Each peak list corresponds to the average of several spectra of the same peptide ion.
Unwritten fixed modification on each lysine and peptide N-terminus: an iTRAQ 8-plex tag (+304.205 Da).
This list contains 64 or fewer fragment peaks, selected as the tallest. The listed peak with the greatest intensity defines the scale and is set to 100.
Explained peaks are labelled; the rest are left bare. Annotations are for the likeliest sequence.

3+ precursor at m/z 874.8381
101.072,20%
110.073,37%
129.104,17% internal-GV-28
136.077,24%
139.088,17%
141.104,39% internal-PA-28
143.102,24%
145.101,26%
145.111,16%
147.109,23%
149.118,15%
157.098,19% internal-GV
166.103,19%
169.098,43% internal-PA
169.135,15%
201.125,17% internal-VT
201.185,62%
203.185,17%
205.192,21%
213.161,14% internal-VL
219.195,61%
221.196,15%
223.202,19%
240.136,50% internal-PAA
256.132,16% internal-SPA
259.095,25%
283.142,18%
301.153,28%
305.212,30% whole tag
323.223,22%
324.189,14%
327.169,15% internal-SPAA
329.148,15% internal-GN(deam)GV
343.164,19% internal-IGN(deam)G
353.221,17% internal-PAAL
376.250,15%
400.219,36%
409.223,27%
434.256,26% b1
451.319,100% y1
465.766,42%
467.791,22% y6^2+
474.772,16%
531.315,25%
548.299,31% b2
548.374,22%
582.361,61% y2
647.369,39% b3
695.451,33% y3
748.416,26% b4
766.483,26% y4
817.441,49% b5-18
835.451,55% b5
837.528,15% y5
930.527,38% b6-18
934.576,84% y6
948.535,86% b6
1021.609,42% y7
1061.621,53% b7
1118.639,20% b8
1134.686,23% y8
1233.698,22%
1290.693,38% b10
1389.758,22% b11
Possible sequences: {"ENVTSIIGN(deam)GVVLSPAALMK": "very strong"}
Intensity explained: 62%; Cleavages seen: 18 of 19; From protein: Adenylosuccinate synthetase (purA, P0A7D4); Residues: 63-82

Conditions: Origin (species): Escherichia coli. Note that fragmentation was by HCD.